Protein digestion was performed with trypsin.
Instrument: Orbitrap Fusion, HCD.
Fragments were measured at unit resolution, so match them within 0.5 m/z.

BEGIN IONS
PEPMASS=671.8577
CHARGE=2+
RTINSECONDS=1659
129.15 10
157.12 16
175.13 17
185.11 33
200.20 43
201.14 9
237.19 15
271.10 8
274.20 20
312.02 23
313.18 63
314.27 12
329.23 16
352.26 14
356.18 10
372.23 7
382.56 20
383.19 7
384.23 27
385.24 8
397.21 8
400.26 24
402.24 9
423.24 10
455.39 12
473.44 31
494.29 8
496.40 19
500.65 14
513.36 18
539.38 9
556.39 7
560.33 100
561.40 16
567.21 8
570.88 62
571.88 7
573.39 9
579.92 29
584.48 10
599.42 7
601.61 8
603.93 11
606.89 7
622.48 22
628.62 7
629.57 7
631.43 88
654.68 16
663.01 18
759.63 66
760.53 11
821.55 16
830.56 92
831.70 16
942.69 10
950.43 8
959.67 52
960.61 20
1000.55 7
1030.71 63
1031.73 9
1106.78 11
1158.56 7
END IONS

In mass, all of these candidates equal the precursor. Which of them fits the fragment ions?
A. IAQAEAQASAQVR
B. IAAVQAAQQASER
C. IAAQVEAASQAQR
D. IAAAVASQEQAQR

A fits best.

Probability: 0.99
Fragment annotation:
ion	m/z
a(2) or y(1)-H2O	157.12
y(1)	175.13
b(2)	185.11
y(2)	274.20
b(3)	313.18
a(4)	356.18
b(4)	384.23
b(4) 13C	385.24
y(3)	402.24
y(4)-H2O	455.39
y(4)	473.44
b(5)-NH3	496.40
b(5)	513.36
a(6)	556.39
y(5)	560.33
y(5) 13C	561.40
b(6)-NH3	567.21
y(11)²⁺	579.92
b(6)	584.48
y(6)	631.43
p-H2O²⁺	663.01
y(7)	759.63
y(7) 13C	760.53
y(8)	830.56
y(8) 13C	831.70
y(9)	959.67
y(9) 13C	960.61
y(10)	1030.71
y(10) 13C	1031.73
y(11)	1158.56